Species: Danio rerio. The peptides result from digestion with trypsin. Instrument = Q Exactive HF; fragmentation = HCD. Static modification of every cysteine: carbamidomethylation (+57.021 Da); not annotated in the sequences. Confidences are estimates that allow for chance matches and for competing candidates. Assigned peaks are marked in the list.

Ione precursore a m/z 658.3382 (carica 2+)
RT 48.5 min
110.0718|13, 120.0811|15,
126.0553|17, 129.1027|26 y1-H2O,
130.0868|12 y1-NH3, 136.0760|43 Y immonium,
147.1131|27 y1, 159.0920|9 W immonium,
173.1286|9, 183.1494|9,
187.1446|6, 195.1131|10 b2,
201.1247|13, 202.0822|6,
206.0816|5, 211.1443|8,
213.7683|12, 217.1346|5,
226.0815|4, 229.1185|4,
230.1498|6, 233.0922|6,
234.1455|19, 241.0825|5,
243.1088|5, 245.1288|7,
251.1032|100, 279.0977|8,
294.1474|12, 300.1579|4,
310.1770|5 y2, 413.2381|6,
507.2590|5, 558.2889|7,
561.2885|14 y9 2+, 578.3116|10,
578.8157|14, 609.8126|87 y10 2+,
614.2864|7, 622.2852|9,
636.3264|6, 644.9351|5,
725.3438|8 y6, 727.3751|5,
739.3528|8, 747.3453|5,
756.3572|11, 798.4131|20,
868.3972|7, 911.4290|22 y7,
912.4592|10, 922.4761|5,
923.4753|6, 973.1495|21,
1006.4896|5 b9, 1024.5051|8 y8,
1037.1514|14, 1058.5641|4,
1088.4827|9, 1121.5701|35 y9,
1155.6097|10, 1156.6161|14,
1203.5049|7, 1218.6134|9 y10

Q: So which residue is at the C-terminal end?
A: Lysine, i.e. K.

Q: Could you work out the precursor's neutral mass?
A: Result 1314.662 Da; calc: (m/z − 1.00728) × 2.

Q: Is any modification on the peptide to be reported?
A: Nope.

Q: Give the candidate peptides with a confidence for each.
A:
1. PPPLWGEQTYK | confident

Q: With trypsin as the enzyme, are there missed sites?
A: None.